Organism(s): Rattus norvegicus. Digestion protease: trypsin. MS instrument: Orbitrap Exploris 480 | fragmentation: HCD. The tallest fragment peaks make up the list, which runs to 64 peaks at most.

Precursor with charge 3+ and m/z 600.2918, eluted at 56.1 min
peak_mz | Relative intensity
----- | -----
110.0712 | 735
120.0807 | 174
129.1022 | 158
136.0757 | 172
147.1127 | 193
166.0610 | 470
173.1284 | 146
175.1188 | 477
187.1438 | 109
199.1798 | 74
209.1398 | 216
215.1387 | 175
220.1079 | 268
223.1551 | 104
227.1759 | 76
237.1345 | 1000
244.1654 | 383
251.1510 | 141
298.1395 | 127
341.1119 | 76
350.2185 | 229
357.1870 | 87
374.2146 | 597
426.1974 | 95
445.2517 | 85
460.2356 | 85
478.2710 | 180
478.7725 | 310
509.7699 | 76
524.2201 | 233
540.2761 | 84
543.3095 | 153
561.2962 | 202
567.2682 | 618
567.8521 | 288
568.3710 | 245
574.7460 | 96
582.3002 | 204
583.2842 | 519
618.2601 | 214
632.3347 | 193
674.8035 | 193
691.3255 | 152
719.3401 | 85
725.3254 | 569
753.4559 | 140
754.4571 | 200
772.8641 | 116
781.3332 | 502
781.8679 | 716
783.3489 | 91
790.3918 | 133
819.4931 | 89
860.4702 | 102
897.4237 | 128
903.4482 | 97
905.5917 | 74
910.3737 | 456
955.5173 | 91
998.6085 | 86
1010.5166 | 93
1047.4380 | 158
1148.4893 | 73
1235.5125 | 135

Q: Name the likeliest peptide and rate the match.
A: VHITLSTHEC(mmts)AGLSER
Confidence: confident

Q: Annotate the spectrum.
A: 110.0712 (imm(H)), 175.1188 (y1), 187.1438 (internal IT-CO), 209.1398 (a2), 215.1387 (internal IT), 223.1551 (internal HI-CO), 237.1345 (b2), 251.1510 (internal HI), 350.2185 (b3), 445.2517 (b8(2+)), 509.7699 (b9(2+)), 524.2201 (y9(2+)), 561.2962 (y5), 567.2682 (y15(3+)), 574.7460 (y10(2+)), 618.2601 (y11(2+)), 632.3347 (y6), 674.8035 (y12(2+)), 725.3254 (y13(2+)), 772.8641 (y14-H2O(2+)), 781.3332 (y7), 781.8679 (y14(2+)), 910.3737 (y8), 1047.4380 (y9), 1148.4893 (y10), 1235.5125 (y11)